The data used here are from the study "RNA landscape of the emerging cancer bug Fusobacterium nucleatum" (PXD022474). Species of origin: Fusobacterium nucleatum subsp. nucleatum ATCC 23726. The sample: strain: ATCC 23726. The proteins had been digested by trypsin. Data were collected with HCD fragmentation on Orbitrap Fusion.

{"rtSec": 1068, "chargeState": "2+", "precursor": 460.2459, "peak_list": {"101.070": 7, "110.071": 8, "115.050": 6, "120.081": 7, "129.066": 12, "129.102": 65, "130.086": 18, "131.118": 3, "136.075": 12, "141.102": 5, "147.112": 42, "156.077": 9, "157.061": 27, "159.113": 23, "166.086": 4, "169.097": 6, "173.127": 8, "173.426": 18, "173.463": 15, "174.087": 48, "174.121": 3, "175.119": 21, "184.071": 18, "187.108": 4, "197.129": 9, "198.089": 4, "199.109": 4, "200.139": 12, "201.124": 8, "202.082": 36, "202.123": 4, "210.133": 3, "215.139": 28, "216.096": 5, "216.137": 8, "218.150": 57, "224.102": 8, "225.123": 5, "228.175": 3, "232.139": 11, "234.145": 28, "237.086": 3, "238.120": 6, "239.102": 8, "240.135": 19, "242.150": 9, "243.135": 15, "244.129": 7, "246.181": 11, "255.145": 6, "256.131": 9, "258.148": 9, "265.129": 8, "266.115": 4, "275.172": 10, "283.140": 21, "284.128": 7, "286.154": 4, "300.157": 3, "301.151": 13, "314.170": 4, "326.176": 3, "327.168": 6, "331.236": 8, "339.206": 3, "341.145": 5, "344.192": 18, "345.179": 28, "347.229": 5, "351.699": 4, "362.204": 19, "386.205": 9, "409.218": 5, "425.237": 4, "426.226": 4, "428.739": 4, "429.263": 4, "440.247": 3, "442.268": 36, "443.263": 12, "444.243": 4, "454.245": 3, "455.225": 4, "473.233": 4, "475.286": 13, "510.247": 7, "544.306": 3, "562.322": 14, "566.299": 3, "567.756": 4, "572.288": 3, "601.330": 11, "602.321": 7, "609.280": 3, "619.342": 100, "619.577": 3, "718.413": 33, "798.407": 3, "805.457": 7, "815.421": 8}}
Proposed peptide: NSVGSLQSK
Assignment confidence: secure
Chemical formula: C37H66N12O15 | Calculated monoisotopic mass: 918.4771 Da | Error: +0.2 ppm | Backbone bonds with an ion: 8 of 8 | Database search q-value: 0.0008 | Observed mass: 918.477 Da | Order not shown by the fragments: none
Identified fragments: 147.11 y1; 234.15 y2; 362.20 y3; 475.29 y4; 562.32 y5; 619.34 y6; 718.41 y7; 805.46 y8; 202.08 b2; 301.15 b3; 129.10 y1-H2O; 130.09 y1-NH3; 216.14 y2-H2O; 344.19 y3-H2O; 345.18 y3-NH3; 544.31 y5-H2O; 601.33 y6-H2O; 602.32 y6-NH3; 184.07 b2-H2O; 283.14 b3-H2O; 284.13 b3-NH3; 341.15 b4-NH3; 174.09 a2; 159.11 SV-CO internal; 169.10 SV-H2O internal; 173.13 SL-CO internal; 187.11 SV internal; 198.09 QS-H2O internal; 201.12 SL internal; 216.10 QS internal; 242.15 LQ internal; 244.13 SVG internal; 386.21 GSLQ internal; 101.07 imm(Q)